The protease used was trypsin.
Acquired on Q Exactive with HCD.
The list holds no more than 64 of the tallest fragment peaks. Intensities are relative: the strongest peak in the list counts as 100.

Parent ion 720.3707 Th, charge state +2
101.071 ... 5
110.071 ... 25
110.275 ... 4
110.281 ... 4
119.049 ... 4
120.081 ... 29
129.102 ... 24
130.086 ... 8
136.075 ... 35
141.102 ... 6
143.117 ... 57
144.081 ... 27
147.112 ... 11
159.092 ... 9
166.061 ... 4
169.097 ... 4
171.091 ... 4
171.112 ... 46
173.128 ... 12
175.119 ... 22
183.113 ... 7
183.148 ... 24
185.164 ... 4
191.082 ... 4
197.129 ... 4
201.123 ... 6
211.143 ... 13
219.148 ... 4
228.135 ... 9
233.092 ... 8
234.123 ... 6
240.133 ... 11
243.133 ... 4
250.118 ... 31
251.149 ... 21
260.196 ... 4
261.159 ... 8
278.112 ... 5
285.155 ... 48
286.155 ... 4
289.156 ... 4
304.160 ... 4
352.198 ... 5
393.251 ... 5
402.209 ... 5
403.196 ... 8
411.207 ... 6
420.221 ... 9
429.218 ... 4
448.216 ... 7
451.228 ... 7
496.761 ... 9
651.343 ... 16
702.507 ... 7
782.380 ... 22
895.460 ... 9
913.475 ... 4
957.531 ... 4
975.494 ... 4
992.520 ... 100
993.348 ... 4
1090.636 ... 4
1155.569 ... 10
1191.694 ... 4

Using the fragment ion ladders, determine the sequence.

Converting the precursor at m/z 720.3707 (2+) to neutral mass gives 1438.727 Da.

y series, read from the C-terminus, beginning at water plus a proton (19.018):
y1 175.119: +156.101 = R
y2 304.160: +129.041 = E
y3 451.228: +147.068 = F
y5 651.343: +200.115 = a gap consistent with L/I + S, or T + V
y6 782.380: +131.037 = M
y7 895.460: +113.080 = L/I
y8 992.520: +97.060 = P
y9 1155.569: +163.049 = Y
From the last y ion up to MH+: 284.17 = a gap consistent with Q + R

b series, N-terminal residue first, counted from a proton (1.007):
b2 171.112: +170.105 = a gap consistent with A + V, or G + L/I
b3 285.155: +114.043 = N
b4 448.216: +163.061 = Y

From these steps alone: [170.105 Da]NYPLM[200.115 Da]FER. Leu and Ile weigh the same, so both are written L.

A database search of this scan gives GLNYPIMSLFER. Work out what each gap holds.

The gap of 170.105 is GL, calculated 170.106.
The gap of 200.115 is SL, calculated 200.116.
The peptide's calculated mass is 1438.728 Da.

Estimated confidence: high
Marked peaks:
m/z 120.081: F immonium
m/z 136.075: Y immonium
m/z 143.117: a2
m/z 171.112: b2
m/z 173.128: int SL-CO
m/z 175.119: y1
m/z 183.113: int SL-H2O
m/z 183.148: int PI-CO
m/z 201.123: int SL
m/z 211.143: int PI
m/z 228.135: int LN
m/z 250.118: int NY-CO
m/z 261.159: int LF
m/z 278.112: int NY
m/z 285.155: b3
m/z 286.155: y2-H2O
m/z 304.160: y2
m/z 420.221: a4
m/z 429.218: int PIMS
m/z 448.216: b4
m/z 451.228: y3
m/z 496.761: y8 2+
m/z 651.343: y5
m/z 782.380: y6
m/z 895.460: y7
m/z 975.494: y8-NH3
m/z 992.520: y8
m/z 1155.569: y9